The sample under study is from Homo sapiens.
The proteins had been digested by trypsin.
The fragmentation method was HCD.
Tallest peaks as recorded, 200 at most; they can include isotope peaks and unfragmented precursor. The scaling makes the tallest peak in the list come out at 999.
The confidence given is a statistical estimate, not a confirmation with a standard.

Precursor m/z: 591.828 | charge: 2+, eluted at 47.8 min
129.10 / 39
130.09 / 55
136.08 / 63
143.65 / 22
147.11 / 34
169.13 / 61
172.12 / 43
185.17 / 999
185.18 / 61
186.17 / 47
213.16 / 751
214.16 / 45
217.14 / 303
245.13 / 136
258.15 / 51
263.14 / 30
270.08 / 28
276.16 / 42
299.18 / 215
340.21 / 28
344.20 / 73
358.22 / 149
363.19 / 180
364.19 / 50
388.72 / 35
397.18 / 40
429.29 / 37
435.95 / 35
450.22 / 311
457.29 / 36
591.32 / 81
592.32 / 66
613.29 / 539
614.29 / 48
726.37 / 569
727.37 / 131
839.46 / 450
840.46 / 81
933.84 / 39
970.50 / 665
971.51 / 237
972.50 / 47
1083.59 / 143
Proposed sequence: VLMLLYSSEK (0.99)
Molecular formula: C54H91N11O16S | Calculated monoisotopic mass: 1181.6366 Da | Cleavages seen: 9 of 9 | Protein's organism: Homo sapiens | Neutral mass: 1181.641 Da | Stretches of unproven order: none
Ion assignments: y1-H2O (129.10), y1-NH3 (130.09), imm. Y (136.08), y1 (147.11), a2 (185.17), a2 M+1 (186.17), b2 (213.16), b2 M+1 (214.16), int. LM-CO (217.14), int. LM (245.13), y2-H2O (258.15), y2 (276.16), b3 (344.20), int. LML (358.22), y3 (363.19), int. LYS (364.19), a4 (429.29), y4 (450.22), b4 (457.29), y5 (613.29), y5 M+1 (614.29), y6 (726.37), y6 M+1 (727.37), y7 (839.46), y7 M+1 (840.46), y8 (970.50), y8 M+1 (971.51), y9 (1083.59)